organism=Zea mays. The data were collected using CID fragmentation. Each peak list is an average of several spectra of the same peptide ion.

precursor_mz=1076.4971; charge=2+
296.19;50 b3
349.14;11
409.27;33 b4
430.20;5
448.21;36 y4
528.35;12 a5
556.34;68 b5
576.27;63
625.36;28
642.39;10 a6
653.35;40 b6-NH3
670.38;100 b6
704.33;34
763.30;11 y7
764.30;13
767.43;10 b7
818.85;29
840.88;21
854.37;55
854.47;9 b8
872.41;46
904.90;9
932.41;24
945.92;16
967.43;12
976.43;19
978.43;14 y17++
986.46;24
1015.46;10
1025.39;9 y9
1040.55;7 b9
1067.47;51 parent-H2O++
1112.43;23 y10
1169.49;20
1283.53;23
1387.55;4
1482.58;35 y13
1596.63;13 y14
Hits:
1. PVVLFNPSWSFDEEGDGEK (very high)
Modifications: none
Molecular formula: C98H138N22O33
Matched intensity: 53%